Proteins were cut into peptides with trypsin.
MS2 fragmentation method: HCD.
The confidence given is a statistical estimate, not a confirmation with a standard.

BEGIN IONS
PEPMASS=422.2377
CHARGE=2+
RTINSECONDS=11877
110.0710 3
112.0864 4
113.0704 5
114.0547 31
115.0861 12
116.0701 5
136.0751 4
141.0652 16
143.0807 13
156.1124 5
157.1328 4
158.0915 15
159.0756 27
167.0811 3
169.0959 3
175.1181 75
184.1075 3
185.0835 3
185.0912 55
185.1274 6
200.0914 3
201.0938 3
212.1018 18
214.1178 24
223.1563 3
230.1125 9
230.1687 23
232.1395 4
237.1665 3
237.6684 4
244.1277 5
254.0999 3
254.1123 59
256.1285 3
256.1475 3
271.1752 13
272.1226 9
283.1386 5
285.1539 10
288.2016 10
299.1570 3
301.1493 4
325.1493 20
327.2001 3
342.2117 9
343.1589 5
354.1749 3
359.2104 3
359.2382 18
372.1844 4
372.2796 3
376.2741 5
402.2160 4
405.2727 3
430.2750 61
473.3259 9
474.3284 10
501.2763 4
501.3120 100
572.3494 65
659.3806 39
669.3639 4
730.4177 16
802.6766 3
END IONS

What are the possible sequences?
* [Acetyl]-AASAAAALR (0.99)

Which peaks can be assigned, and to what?
imm. R-NH3: 112.09
b1: 114.05
AA-CO internal: 115.09
AS-H2O internal: 141.07
AA internal: 143.08
AL-CO internal: 157.13
y1-NH3: 158.09
AS internal: 159.08
b2-H2O: 167.08
y1: 175.12
b2: 185.09
AL internal: 185.13
ASA-H2O internal: 212.10
AAA internal: 214.12
ASA internal: 230.11
a3: 244.13
b3-H2O: 254.11
y2-NH3: 271.18
b3: 272.12
AAAA internal: 285.15
y2: 288.20
ASAA internal: 301.15
b4-H2O: 325.15
AAAL internal: 327.20
y3-NH3: 342.21
b4: 343.16
y3: 359.24
y4: 430.28
y5: 501.31
y6: 572.35
y7: 659.38
y8: 730.42